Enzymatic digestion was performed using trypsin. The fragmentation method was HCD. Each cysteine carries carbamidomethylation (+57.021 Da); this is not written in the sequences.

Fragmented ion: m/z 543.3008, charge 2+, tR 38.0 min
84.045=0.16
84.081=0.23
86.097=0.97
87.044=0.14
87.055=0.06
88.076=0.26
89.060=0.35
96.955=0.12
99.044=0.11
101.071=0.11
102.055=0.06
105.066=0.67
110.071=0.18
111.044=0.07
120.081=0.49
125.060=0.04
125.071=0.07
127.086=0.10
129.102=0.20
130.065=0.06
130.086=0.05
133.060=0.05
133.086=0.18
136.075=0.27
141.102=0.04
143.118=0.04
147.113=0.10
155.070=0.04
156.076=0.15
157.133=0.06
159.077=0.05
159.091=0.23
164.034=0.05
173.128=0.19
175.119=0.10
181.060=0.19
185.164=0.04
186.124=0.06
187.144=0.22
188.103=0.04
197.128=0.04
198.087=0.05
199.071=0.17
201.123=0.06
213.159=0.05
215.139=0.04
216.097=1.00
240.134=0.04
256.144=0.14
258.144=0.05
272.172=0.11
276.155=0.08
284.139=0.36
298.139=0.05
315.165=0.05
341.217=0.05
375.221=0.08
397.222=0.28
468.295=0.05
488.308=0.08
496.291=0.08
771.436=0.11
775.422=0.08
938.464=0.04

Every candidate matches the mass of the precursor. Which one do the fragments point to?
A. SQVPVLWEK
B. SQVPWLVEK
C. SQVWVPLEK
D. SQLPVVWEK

Candidate B, SQVPWLVEK. Matches (b and y ions) = 5 for A, 7 for B, 5 for C and 3 for D.

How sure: 0.99
Ion assignments:
| m/z | ion |
|---|---|
| 147.113 | y1 |
| 276.155 | y2 |
| 375.221 | y3 |
| 488.308 | y4 |
| 771.436 | y6 |
| 216.097 | b2 |
| 315.165 | b3 |
| 129.102 | y1-H2O |
| 130.086 | y1-NH3 |
| 258.144 | y2-H2O |
| 198.087 | b2-H2O |
| 199.071 | b2-NH3 |
| 298.139 | b3-NH3 |
| 188.103 | a2 |
| 397.222 | int PWL |
| 496.291 | int VPWL |
| 84.045 | imm. E-H2O |
| 84.081 | imm. K-NH3 |
| 86.097 | imm. L/I |
| 101.071 | imm. Q |
| 102.055 | imm. E |
| 159.091 | imm. W |